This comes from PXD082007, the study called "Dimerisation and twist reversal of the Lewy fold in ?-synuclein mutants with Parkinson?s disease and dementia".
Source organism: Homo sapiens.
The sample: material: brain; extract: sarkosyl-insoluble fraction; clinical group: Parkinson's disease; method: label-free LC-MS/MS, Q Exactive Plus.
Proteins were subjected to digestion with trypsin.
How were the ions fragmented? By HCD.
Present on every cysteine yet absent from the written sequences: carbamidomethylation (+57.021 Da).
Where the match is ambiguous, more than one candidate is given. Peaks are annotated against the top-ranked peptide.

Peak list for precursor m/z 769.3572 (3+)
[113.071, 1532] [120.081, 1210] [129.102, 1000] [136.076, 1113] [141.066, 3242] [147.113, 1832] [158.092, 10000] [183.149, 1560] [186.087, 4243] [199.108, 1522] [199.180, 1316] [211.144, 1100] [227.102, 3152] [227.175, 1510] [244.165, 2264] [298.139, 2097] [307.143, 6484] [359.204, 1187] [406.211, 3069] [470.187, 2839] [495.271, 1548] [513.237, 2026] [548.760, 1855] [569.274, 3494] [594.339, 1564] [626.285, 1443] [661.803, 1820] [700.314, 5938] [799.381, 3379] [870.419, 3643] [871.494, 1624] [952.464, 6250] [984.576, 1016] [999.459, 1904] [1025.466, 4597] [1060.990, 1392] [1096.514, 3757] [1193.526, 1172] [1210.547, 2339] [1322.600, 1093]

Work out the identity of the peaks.
147.11 (y1); 307.14 (y2); 406.21 (y3); 569.27 (y4); 700.31 (y5); 799.38 (y6); 870.42 (y7); 999.46 (y8); 1096.51 (y9); 548.76 (y9 2+); 1060.99 (y18 2+); 186.09 (b2); 1210.55 (b11); 129.10 (y1-H2O); 1193.53 (b11-NH3); 158.09 (a2); 183.15 (int. PI-CO); 199.11 (int. PE-CO); 211.14 (int. PI); 227.10 (int. PE); 298.14 (int. PEA); 495.27 (int. PIFH); 594.34 (int. PIFHV); 120.08 (imm F); 136.08 (imm Y)

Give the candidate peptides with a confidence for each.
NAPIFHVNSDDPEAVMYVCK [99%]

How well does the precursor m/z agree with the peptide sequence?
Calculation gives m/z 769.3575, hence an error of -0.4 ppm.

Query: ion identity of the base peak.
Peak m/z 158.092 -> a2: the first 2 residues (NA), charge 1+, minus CO.